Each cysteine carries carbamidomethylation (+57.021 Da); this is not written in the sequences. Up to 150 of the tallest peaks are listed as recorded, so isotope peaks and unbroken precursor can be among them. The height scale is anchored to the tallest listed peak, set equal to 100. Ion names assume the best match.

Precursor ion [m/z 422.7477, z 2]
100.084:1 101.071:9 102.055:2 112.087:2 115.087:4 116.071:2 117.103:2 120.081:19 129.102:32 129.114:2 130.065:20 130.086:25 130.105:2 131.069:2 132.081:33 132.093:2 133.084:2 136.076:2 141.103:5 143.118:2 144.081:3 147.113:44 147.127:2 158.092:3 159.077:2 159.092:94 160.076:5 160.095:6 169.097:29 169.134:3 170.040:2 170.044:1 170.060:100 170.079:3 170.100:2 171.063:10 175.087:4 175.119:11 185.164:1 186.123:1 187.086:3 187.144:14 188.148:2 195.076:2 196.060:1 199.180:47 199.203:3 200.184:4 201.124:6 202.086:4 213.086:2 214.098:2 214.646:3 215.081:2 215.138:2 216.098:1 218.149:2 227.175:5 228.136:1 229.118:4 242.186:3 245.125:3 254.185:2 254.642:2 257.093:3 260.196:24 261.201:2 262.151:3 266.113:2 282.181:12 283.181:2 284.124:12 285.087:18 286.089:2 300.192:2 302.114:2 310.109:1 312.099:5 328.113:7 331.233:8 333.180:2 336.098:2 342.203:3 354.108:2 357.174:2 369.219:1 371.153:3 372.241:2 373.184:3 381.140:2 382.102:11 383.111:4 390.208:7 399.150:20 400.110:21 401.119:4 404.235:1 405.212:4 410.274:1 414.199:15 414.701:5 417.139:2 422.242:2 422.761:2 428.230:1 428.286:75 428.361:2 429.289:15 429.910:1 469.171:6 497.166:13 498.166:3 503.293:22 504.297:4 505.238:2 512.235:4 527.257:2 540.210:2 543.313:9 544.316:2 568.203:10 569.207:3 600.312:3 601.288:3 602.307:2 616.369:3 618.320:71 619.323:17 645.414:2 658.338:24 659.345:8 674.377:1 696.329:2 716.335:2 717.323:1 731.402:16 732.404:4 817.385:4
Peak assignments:
101.071,Q immonium
112.087,R-NH3 immonium
129.114,R immonium
158.092,y1-NH3
175.119,y1
199.180,a2
200.184,a2 isotope
227.175,b2
245.125,y2-NH3
262.151,y2
342.203,b3
373.184,y3-NH3
390.208,y3
503.293,y4
504.297,y4 isotope
600.312,y5-H2O
601.288,y5-NH3
618.320,y5
619.323,y5 isotope
731.402,y6
732.404,y6 isotope
Best hit: LIDLQSR (secure)
Elemental formula: C36H65N11O12 | Bond coverage: 6 of 6 | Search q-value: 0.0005 | Precursor neutral mass: 843.481 Da
Looks chimeric with: WDDPAIK (2+, m/z 422.71): y1 147.113, y2 260.196, b2 302.114, y3 331.233, b3 417.139, y4 428.286, y5 543.313, y6 658.338

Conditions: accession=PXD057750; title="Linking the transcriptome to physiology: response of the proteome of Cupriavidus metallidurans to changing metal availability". Taxonomy: Cupriavidus metallidurans CH34. Protein digestion was performed with trypsin. Mass spectrometer Orbitrap Exploris 480, fragmentation HCD.